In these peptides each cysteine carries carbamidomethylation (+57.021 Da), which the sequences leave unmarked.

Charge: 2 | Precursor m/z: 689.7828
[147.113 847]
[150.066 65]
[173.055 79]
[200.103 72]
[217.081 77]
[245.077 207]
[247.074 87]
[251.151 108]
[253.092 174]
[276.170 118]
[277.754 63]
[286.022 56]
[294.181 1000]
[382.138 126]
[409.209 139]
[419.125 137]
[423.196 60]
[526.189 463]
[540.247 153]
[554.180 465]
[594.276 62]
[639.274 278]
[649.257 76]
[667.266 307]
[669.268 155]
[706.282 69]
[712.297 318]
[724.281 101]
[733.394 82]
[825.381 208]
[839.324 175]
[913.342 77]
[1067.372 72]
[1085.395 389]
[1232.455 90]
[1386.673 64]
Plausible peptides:
1. GDEDHLGDMDFK - 99%
Mods: none
Calculated monoisotopic mass: 1377.5507 Da
Cleavages seen: 8 of 11
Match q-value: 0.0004
Protein's organism: Cupriavidus metallidurans
Termini: one end was not made by the enzyme
Order taken from the database: G1-D2, E3-H5
Fragment assignments:
y2	294.181
y1	147.113
b5	554.180
a5	526.189
b10	1085.395
y6	712.297
b6	667.266
a6	639.274
y7	825.381
int. DE	245.077
b8	839.324
int. DH	253.092
y4	540.247
y3	409.209
int. GDMD	419.125
int. EDH	382.138
y2-18	276.170
int. HL	251.151
b7	724.281
b11	1232.455
int. DM	247.074
b2	173.055
int. DE-28	217.081
b6-18	649.257
b10-18	1067.372
b7-18	706.282
int. DHLG	423.196

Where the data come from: The sample was obtained from Cupriavidus metallidurans CH34. The sample: medium: Tris-buffered mineral salt medium with sodium gluconate. Digestion: trypsin. The fragmentation method was HCD, and the measurements were made on Orbitrap Exploris 480.